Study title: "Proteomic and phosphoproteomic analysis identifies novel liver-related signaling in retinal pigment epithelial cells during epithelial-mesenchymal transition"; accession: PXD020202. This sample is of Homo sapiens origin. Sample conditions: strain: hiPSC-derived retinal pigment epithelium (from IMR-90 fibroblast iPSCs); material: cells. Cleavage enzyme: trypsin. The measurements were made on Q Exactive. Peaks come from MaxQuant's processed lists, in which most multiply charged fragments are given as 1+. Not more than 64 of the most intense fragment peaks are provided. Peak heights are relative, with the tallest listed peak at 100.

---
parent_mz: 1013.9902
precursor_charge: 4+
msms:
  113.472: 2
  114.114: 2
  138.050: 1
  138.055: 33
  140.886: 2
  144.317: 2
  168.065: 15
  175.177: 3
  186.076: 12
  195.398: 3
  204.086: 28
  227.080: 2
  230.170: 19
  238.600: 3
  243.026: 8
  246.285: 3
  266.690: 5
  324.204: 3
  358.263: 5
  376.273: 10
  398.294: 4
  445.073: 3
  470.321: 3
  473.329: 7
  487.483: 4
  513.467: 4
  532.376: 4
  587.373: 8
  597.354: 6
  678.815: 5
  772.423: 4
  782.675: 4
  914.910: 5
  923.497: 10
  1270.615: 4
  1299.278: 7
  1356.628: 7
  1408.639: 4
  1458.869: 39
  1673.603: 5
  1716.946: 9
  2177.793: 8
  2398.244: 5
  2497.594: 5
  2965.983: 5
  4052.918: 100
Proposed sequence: [TMT6plex]-GVK[TMT6plex]PVFSIGDEEEYDTDEIDSSSMSDDDRK[TMT6plex]
How sure: probable
Alternative assignments: none
Formula: C163[13C]12H273N38[15N]3O66S | Mass error: +0.4 ppm | Matched intensity: 54% | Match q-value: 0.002 | Protein: TBC1 domain family member 23 (TBC1D23, Q9NUY8) | Location: 547-576 | Organism: Homo sapiens | Order taken from the database: G1-V5, F6-S7, I8-D10, Y14-T16, D17-D20, S21-D27
Peak annotations: 230.170 = intact tag; 266.690 = y2++; 324.204 = y3++; 358.263 = a2; 376.273 = y1; 470.321 = b5++; 532.376 = y2; 587.373 = b7++; 678.815 = y10++; 914.910 = y14++; 923.497 = b13++; 1356.628 = y10; 1458.869 = b10; 1716.946 = b12; 4052.918 = parent